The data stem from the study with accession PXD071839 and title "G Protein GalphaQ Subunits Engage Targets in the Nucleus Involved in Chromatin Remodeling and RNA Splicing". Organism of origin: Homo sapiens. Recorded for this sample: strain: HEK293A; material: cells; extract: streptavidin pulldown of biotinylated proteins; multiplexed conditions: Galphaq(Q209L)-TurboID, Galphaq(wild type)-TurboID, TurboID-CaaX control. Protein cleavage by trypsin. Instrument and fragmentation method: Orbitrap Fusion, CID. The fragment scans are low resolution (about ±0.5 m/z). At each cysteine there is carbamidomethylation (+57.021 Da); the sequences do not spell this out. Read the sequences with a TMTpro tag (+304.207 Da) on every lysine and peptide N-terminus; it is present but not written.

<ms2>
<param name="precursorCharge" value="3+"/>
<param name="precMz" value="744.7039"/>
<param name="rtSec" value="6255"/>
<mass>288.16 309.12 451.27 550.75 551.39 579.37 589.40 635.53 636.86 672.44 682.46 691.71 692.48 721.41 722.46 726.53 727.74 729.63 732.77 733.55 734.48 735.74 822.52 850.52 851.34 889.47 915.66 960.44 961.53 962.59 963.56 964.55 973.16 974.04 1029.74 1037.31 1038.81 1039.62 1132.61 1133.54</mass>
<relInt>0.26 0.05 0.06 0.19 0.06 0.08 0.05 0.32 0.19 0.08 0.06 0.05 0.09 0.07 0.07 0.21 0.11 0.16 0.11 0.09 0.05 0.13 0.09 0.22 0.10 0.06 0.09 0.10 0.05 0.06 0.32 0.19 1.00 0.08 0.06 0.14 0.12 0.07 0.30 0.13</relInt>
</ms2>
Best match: SSLEELHGDANWGEDLR, probability 99%
Molecular formula: C89[13C]7H147N25[15N]2O34
Calculated mass: 2231.0779 Da
Mass error: +5.3 ppm
Cleavages seen: 12 of 16
Protein match: SUN domain-containing protein 2 (SUN2, Q9UH99)
Precursor neutral mass: 2231.090 Da
Identified fragments:
m/z 288.16: y(2)
m/z 451.27: a(2)
m/z 550.75: b(7)++
m/z 579.37: b(8)++
m/z 589.40: y(5)
m/z 635.53: y(11)++
m/z 636.86: b(9)++
m/z 672.44: b(10)++
m/z 691.71: y(12)++
m/z 721.41: b(4)
m/z 729.63: b(11)++
m/z 822.52: b(12)++ or a(5)
m/z 850.52: b(5)
m/z 851.34: b(5) 13C
m/z 889.47: y(7)
m/z 915.66: b(14)++
m/z 960.44: y(8)
m/z 961.53: y(8) 13C
m/z 963.56: b(6)
m/z 964.55: b(6) 13C
m/z 973.16: b(15)++
m/z 1029.74: b(16)++
m/z 1132.61: y(10)
m/z 1133.54: y(10) 13C